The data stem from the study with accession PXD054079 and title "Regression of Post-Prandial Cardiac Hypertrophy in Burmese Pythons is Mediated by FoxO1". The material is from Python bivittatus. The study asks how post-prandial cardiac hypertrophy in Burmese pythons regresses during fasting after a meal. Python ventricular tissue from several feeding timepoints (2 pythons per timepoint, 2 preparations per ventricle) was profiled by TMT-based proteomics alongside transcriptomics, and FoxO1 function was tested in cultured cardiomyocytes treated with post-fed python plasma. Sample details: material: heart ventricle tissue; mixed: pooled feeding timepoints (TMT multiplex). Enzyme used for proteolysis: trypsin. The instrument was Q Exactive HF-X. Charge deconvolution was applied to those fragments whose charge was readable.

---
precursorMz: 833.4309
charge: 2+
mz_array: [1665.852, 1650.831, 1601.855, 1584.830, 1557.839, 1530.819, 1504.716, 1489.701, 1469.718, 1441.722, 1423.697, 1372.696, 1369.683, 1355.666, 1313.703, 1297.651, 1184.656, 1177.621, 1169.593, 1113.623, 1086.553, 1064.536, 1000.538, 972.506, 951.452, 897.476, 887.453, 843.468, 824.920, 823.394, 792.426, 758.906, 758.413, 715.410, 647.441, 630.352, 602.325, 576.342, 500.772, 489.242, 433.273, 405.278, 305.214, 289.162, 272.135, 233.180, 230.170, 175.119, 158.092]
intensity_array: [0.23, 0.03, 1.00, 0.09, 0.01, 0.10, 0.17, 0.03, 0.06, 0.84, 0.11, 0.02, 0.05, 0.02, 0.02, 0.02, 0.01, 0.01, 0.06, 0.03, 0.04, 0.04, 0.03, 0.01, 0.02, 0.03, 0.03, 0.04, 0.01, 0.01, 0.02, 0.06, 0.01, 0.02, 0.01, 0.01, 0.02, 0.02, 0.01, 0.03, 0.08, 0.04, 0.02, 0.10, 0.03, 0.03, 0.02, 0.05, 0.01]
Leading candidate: [+304.2071]-QM[+15.9949]NEQLLAENR, probable
PTMs: a TMTpro tag on the N-terminus and oxidation on M2
Calculated mass: 1664.8477 Da
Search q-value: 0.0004
Protein match: Protein phosphatase 1 regulatory subunit (PPP1R12B, A0A9F5N2M2)
Position in protein: 1020-1030
Neutral mass: 1664.847 Da
Order not shown by the fragments: A8-E9
Annotation: 175.119 [y(1)] | 289.162 [y(2)] | 489.242 [y(4)] | 602.325 [y(5)] | 715.410 [y(6)] | 843.468 [y(7)] | 972.506 [y(8)] | 1086.553 [y(9)] | 433.273 [b(1)] | 823.394 [b(4)] | 951.452 [b(5)] | 1064.536 [b(6)] | 1177.621 [b(7)] | 158.092 [y(1)-NH3] | 272.135 [y(2)-NH3] | 1169.593 [y(10)-CH4SO] | 630.352 [b(3)-CH4SO] | 887.453 [b(5)-CH4SO] | 1000.538 [b(6)-CH4SO] | 1113.623 [b(7)-CH4SO] | 1184.656 [b(8)-CH4SO] | 1313.703 [b(9)-CH4SO] | 405.278 [a(1)] | 824.920 [precursor-NH3(2+)] | 1665.852 [precursor] | 305.214 [whole tag]